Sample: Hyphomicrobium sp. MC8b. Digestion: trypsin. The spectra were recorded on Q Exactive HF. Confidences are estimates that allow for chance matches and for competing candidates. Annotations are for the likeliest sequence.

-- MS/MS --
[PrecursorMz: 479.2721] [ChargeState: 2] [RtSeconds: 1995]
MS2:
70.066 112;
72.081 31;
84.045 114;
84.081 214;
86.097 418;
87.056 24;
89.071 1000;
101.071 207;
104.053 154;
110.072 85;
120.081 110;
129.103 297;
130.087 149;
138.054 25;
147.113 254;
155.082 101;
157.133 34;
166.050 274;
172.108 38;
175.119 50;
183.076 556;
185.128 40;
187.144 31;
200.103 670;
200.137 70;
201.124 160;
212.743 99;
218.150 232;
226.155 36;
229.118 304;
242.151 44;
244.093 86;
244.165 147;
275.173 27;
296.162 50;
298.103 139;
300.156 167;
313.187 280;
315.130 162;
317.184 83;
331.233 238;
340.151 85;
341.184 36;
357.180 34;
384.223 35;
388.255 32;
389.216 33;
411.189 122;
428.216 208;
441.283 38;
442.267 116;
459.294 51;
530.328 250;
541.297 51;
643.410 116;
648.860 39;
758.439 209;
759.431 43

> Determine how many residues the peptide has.
Residue count: 9.

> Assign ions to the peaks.
84.045 = immonium Q-NH3 | 84.081 = immonium K-NH3 | 86.097 = immonium L/I | 101.071 = immonium Q | 129.103 = y1-H2O | 130.087 = y1-NH3 | 147.113 = y1 | 157.133 = internal LA-CO | 172.108 = a2 | 183.076 = b2-NH3 | 185.128 = internal LA | 200.103 = b2 | 200.137 = y2-H2O | 201.124 = y2-NH3 | 218.150 = y2 | 229.118 = internal DL | 242.151 = internal QL | 244.093 = internal QD | 298.103 = b3-NH3 | 300.156 = internal DLA | 313.187 = internal LAQ | 315.130 = b3 | 331.233 = y3 | 384.223 = internal AQLA | 411.189 = b4-NH3 | 428.216 = b4 | 441.283 = y4-H2O | 442.267 = y4-NH3 | 459.294 = y4 | 530.328 = y5 | 643.410 = y6 | 758.439 = y7

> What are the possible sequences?
AQDLAQLAK (0.99)

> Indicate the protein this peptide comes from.
Gamma-glutamylmethylamide synthetase (SAMN04488557_3090, A0A1I7NRI7, Hyphomicrobium facile), residues 2 to 10.

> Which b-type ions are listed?
b2, b3 and b4.

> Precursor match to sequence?
Error +0.6 ppm vs. calculated m/z 479.2718.